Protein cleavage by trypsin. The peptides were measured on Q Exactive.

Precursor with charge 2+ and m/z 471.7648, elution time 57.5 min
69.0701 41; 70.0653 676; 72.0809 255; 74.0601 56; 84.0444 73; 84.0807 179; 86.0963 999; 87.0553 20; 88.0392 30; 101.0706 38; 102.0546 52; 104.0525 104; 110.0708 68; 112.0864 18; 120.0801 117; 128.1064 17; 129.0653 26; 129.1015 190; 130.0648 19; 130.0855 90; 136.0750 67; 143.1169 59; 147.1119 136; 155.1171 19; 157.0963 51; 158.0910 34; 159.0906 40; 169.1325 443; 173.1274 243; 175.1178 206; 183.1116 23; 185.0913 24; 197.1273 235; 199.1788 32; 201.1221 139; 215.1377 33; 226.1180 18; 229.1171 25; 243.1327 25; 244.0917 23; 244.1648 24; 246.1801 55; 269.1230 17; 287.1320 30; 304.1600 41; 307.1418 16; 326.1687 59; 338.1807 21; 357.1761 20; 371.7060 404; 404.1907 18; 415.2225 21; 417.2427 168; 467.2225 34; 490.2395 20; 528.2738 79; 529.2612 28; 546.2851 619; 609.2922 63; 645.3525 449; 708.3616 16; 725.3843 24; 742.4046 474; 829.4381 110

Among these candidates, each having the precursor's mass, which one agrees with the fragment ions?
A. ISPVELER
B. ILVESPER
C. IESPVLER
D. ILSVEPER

It's A: ISPVELER. The number of matched b and y ions is 10 for A, 4 for B, 6 for C and 4 for D.

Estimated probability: 99%
Explained peaks: 86.0963 [L/I immonium]; 70.0653 [P immonium]; 546.2851 [y4]; 742.4046 [y6]; 645.3525 [y5]; 169.1325 [PV-CO internal]; 371.7060 [y6²⁺]; 72.0809 [V immonium]; 173.1274 [a2]; 197.1273 [PV internal]; 175.1178 [y1]; 417.2427 [y3]; 201.1221 [b2]; 829.4381 [y7]; 528.2738 [y4-H2O]; 84.0444 [E-H2O immonium]; 326.1687 [PVE internal]; 102.0546 [E immonium]; 157.0963 [SP-CO internal]; 304.1600 [y2]; 158.0910 [y1-NH3]; 215.1377 [EL-CO internal]; 287.1320 [y2-NH3]; 529.2612 [y4-NH3]; 243.1327 [EL internal]; 229.1171 [VE internal]; 185.0913 [SP internal]; 725.3843 [y6-NH3]; 183.1116 [b2-H2O]; 415.2225 [y7²⁺]; 112.0864 [R-NH3 immonium]